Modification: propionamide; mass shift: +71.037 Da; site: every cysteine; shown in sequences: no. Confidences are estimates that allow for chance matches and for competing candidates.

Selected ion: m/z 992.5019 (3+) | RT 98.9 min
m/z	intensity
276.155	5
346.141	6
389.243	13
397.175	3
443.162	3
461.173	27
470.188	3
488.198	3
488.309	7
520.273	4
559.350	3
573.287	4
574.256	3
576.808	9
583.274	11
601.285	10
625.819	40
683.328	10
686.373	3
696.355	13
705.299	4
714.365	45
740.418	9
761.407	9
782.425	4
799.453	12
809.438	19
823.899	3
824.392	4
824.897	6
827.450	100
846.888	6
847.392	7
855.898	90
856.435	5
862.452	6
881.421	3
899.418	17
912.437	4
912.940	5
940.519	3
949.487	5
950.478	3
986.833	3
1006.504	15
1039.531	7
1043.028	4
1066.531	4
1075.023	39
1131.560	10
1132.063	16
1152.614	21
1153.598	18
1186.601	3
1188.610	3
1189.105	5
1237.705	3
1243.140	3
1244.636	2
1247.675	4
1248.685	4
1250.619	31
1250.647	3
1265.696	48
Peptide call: SPDTSLLLPDLLPM(ox)TDPFGSTSDAVIEK
Certainty: 99%
PTMs: oxidation on M14 | Molecular formula: C131H211N29O47S | Calculated monoisotopic mass: 2974.4733 Da | Error: +3.6 ppm | Share of listed intensity explained: 85% | Bond coverage: 17 of 27 | Organism: Homo sapiens | Measured neutral mass: 2974.484 Da | Order not shown by the fragments: S1-S5, P9-D10, P13-T15, P17-F18, S22-D23, E27-K28
Labelled peaks: [(276.155, "y2"), (346.141, "int PM(ox)T"), (389.243, "y3"), (461.173, "int PM(ox)TD"), (470.188, "b5-H2O"), (488.198, "b5"), (488.309, "y4"), (559.350, "y5"), (573.287, "a6"), (583.274, "b6-H2O"), (601.285, "b6"), (625.819, "y12^2"), (683.328, "y13^2"), (686.373, "a7"), (696.355, "b7-H2O"), (714.365, "b7"), (761.407, "y7"), (799.453, "a8"), (809.438, "b8-H2O"), (823.899, "y16-CH4SO^2"), (827.450, "b8"), (846.888, "y16-H2O^2"), (847.392, "y16-NH3^2"), (855.898, "y16^2"), (862.452, "y8"), (912.437, "y17^2"), (912.940, "y17^2 isotope"), (949.487, "y9"), (986.833, "precursor-NH3^3"), (1006.504, "y10"), (1039.531, "b10"), (1043.028, "y20-CH4SO^2"), (1075.023, "y20^2"), (1131.560, "y21^2"), (1132.063, "y21^2 isotope"), (1152.614, "b11"), (1237.705, "a12"), (1244.636, "y23^2"), (1247.675, "b12-H2O"), (1248.685, "b12-H2O isotope"), (1250.619, "y12"), (1265.696, "b12")]

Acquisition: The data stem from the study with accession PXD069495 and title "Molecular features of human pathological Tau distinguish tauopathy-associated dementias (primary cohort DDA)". Taxonomy: Homo sapiens. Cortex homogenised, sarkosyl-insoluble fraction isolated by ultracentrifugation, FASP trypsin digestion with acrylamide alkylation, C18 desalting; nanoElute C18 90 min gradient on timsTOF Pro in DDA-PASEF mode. Conditions of this sample: material: cerebral cortex; clinical group: chronic traumatic encephalopathy; extract: sarkosyl-insoluble fraction. The protease used was trypsin. What were the spectra measured on? timsTOF Pro.